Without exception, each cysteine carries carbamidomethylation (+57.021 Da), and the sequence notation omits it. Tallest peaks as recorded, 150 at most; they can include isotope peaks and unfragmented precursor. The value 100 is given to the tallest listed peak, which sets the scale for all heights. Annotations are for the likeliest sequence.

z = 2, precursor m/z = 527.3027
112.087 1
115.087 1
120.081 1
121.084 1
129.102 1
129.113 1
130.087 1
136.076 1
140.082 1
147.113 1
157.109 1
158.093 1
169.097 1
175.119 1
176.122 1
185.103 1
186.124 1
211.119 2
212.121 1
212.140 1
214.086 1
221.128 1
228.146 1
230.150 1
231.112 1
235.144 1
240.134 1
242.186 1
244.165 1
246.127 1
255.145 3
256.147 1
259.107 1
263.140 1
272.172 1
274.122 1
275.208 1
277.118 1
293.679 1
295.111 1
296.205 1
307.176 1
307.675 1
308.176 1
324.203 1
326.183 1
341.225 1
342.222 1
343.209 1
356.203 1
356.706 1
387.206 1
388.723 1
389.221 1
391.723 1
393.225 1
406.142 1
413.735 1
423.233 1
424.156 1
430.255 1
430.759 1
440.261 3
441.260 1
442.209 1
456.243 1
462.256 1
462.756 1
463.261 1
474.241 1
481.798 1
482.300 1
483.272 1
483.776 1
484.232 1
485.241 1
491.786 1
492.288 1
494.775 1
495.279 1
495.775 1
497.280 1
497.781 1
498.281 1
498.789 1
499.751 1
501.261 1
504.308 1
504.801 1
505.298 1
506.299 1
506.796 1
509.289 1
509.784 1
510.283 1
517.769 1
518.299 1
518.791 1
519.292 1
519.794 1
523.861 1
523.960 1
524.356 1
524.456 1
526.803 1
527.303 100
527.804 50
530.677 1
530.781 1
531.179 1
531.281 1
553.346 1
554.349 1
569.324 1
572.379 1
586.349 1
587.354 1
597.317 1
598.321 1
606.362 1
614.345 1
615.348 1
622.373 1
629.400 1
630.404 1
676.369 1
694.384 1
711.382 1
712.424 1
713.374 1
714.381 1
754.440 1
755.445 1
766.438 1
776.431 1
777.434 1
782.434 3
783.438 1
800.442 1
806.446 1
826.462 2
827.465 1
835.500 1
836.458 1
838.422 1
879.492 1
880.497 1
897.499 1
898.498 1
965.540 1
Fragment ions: 175.119 -> y1; 272.172 -> y2; 343.209 -> y3; 440.261 -> y4; 553.346 -> y5; 713.374 -> y6; 826.462 -> y7; 413.735 -> y7^2+; 491.786 -> y8^2+; 228.146 -> b2; 501.261 -> b4; 614.345 -> b5; 307.675 -> b5^2+; 356.203 -> b6^2+; 782.434 -> b7; 391.723 -> b7^2+; 879.492 -> b8; 157.109 -> y1-H2O; 158.093 -> y1-NH3; 255.145 -> y2-NH3; 326.183 -> y3-NH3; 423.233 -> y4-NH3; 965.540 -> y8-NH3; 483.272 -> y8-NH3^2+; 211.119 -> b2-NH3; 324.203 -> b3-NH3; 484.232 -> b4-NH3; 597.317 -> b5-NH3; 586.349 -> a5; 754.440 -> a7; 518.299 -> prec-H2O^2+; 518.791 -> prec-NH3^2+; 527.303 -> prec^2+; 169.097 -> int(PA); 246.127 -> int(LC-CO); 274.122 -> int(LC); 387.206 -> int(LCL); 442.209 -> int(CLPA); 112.087 -> R-NH3 immonium; 129.113 -> R immonium; 176.122 -> y1 13C; 212.121 -> b2-NH3 13C; 256.147 -> y2-NH3 13C; 308.176 -> b5^2+ 13C; 356.706 -> b6^2+ 13C; 441.260 -> y4 13C; 483.776 -> y8-NH3^2+ 13C; 492.288 -> y8^2+ 13C; 519.292 -> prec-NH3^2+ 13C; 519.794 -> prec-NH3^2+ 13C2; 527.804 -> prec^2+ 13C; 554.349 -> y5 13C; 587.354 -> a5 13C; 598.321 -> b5-NH3 13C; 615.348 -> b5 13C; 714.381 -> y6 13C; 755.445 -> a7 13C; 783.438 -> b7 13C; 827.465 -> y7 13C; 880.497 -> b8 13C
Possible peptides:
- ARLCLPAPR	99%
Modifications: only the fixed ones
Calculated monoisotopic mass: 1052.5913 Da
Precursor error: -0.4 ppm
Intensity explained: 90%
Bonds covered: 8 of 8
Neutral mass: 1052.591 Da

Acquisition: Experimental condition: run type: standard. Spectra were acquired by HCD fragmentation. These are synthetic peptides, not a digest.